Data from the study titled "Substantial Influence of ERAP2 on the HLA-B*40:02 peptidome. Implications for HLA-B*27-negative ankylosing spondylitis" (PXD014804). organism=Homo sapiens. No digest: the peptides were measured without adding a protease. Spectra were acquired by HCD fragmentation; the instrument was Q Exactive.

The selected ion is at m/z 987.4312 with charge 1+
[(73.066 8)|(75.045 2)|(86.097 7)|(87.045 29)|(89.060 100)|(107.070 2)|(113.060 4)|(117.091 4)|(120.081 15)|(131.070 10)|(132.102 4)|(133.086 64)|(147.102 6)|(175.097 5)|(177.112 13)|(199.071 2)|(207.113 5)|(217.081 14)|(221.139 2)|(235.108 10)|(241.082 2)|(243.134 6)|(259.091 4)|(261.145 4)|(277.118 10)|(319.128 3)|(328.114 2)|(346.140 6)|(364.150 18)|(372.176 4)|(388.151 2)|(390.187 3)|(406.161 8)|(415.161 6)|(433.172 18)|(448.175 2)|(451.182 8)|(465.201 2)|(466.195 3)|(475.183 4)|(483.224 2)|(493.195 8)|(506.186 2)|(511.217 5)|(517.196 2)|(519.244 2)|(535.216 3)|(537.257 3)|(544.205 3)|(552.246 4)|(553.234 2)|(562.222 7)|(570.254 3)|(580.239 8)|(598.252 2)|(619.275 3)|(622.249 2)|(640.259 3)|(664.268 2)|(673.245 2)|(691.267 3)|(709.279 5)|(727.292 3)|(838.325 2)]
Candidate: SEFSFEEL 0.99
Formula: C45H62N8O17
Calculated monoisotopic mass: 986.4233 Da
Bonds covered: 6 of 7
Neutral mass: 986.424 Da
Stretches of unproven order: S1-E2
Identified fragments: 86.097 [L/I immonium], 120.081 [F immonium], 132.102 [y1], 217.081 [b2], 243.134 [y2-H2O], 261.145 [y2], 364.150 [b3], 372.176 [y3-H2O], 388.151 [internal-FEE-H2O], 390.187 [y3], 406.161 [internal-FEE], 433.172 [b4-H2O], 451.182 [b4], 493.195 [internal-SFEE], 511.217 [internal-EFSF], 519.244 [y4-H2O], 537.257 [y4], 570.254 [a5], 580.239 [b5-H2O], 598.252 [b5], 709.279 [b6-H2O], 727.292 [b6], 838.325 [b7-H2O]